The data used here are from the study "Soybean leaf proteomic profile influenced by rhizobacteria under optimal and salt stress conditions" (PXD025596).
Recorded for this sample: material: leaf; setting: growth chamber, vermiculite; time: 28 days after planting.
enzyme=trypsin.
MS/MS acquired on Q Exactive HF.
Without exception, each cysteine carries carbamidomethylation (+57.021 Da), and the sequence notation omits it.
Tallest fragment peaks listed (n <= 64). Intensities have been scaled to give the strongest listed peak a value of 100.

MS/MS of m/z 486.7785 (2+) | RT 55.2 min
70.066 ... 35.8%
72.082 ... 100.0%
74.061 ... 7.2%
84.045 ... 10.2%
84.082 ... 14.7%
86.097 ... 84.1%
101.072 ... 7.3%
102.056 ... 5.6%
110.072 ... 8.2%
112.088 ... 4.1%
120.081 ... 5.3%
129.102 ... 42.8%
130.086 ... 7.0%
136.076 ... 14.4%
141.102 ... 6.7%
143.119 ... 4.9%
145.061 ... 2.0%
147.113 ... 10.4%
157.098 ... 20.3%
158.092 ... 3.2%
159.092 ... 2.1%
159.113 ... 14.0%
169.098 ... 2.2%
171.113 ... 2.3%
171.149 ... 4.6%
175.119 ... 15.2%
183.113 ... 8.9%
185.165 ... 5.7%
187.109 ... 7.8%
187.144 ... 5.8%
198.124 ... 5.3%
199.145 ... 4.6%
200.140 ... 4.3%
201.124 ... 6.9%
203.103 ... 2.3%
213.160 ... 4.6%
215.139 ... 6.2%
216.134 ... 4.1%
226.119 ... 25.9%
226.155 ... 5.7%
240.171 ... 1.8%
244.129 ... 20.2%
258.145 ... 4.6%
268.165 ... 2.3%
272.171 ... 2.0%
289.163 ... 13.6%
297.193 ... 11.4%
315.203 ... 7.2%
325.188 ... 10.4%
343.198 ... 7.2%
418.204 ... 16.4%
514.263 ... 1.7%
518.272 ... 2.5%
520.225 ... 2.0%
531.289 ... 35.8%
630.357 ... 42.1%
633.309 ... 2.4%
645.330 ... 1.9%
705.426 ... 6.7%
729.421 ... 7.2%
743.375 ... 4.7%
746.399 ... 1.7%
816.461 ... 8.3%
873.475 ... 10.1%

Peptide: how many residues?
Residue count: 10.

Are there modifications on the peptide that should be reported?
No, none to report.

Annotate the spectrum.
ion	m/z
y1+ +R	175.119
y3+ +GG	289.163
y4+ +E	418.204
y5+ +L	531.289
y6+ +V	630.357
y7+ +V	729.421
y8+ +S	816.461
y9+ +G	873.475
b2+ +VG	157.098
b3+ +S	244.129
b4+ +V	343.198
y1-NH3+	158.092
y5-NH3+	514.263
b3-H2O+	226.119
b4-H2O+	325.188
a2+	129.102
a3+	216.134
a4+	315.203
int(GS)	145.061
int(SV-CO)	159.113
int(SV-H2O)	169.098
int(VV-CO)	171.149
int(VL-CO)	185.165
int(SV)	187.109
int(VV)	199.145
int(VL)	213.160
immonium V	72.082
immonium E-H2O	84.045
immonium L/I	86.097
immonium E	102.056
immonium R-NH3	112.088

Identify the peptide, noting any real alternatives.
VGSVVLEGGR
Confidence: firm, 99%

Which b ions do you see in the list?
b2, b3 and b4.

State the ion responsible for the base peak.
m/z 72.082 = immonium V; the immonium ion of valine.